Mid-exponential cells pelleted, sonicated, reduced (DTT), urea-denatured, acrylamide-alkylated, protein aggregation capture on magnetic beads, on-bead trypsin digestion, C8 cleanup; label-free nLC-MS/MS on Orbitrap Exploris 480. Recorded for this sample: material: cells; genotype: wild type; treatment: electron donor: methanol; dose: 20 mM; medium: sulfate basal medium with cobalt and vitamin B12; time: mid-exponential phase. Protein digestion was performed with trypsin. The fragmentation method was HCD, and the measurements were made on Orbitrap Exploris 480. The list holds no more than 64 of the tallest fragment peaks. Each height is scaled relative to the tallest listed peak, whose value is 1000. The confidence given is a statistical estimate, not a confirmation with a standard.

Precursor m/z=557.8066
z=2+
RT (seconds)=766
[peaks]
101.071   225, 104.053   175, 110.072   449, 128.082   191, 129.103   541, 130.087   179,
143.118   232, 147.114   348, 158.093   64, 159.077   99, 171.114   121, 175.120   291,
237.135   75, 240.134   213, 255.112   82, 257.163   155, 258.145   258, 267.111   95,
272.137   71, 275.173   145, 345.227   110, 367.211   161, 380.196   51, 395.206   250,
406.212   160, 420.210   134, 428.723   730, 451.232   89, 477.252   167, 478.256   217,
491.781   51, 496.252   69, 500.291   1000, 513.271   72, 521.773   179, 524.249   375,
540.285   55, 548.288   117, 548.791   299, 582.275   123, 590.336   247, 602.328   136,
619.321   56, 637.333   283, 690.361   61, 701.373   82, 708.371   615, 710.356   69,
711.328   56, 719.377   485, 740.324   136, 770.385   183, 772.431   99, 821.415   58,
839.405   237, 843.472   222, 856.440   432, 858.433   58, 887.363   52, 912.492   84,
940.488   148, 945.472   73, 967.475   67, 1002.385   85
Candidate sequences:
- DRAGLGAEAVR: 0.99
Theoretical neutral mass: 1113.5891 Da
Precursor error: +8.6 ppm
Share of listed intensity explained: 25%
Bonds covered: 6 of 10
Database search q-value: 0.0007
From protein: Methyl-accepting chemotaxis protein (C3Y92_00820, A0A4P6HLA5)
Measured neutral mass: 1113.599 Da
Fragment annotation: 175.12 y1, 345.23 y3, 602.33 y6, 772.43 y8, 843.47 y9, 500.29 y10 2+, 272.14 b2, 770.39 b8, 940.49 b10, 158.09 y1-NH3, 257.16 y2-NH3, 491.78 y10-NH3 2+, 255.11 b2-NH3, 496.25 b5-NH3, 912.49 a10, 548.79 prec-H2O 2+
Probable co-eluting peptide: ASVHEIAMQK [z=2] - 147.11 y1, 159.08 b2, 258.15 b3, 275.17 y2, 395.21 b4, 406.21 y3, 477.25 y4, 524.25 b5, 590.34 y5, 637.33 b6, 708.37 b7, 719.38 y6, 856.44 y7, 967.48 b9